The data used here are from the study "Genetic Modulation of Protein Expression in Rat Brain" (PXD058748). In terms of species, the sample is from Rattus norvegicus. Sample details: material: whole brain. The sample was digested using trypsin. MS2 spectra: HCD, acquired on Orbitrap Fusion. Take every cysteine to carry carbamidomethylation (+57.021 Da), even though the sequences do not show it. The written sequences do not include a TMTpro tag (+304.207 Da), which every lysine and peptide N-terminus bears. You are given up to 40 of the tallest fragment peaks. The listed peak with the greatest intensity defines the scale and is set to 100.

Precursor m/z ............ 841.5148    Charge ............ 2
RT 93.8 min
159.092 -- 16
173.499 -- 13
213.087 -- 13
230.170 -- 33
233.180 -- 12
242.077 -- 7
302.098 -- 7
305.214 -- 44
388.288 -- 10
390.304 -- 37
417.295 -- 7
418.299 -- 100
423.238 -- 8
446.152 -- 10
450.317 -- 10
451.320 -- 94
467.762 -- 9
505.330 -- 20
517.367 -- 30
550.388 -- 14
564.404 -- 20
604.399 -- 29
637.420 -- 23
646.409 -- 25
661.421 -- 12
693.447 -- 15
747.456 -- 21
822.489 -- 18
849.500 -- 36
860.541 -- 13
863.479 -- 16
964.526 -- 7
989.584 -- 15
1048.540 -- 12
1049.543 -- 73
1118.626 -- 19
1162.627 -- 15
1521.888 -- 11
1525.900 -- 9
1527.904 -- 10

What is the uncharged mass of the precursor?
In daltons, 1681.015, from (m/z − 1.00728) × 2.

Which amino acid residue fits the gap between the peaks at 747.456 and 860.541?
The separation is 113.085, consistent with leucine or isoleucine (L/I) at residue mass 113.084.

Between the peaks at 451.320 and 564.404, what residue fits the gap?
For a gap of 113.084, the match is leucine or isoleucine (L/I), with residue mass 113.084.

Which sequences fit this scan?
IVETIEELK
How sure: 0.99
Alternative assignments: n/a

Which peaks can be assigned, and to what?
intact tag: 305.214
a1: 390.304
b1: 418.299
y1: 451.320
b2: 517.367
y2: 564.404
b3: 646.409
y3: 693.447
b4: 747.456
y4: 822.489
b5: 860.541
b6: 989.584
b7: 1118.626
Apparently also in the isolation window: ISVGSDADLVIWDPDSVK (3+), giving b2 505.330, y2 550.388, b3 604.399, y3 637.420, b4 661.421, y5 849.500, b6 863.479, y6 964.526, b8 1049.543, b9 1162.627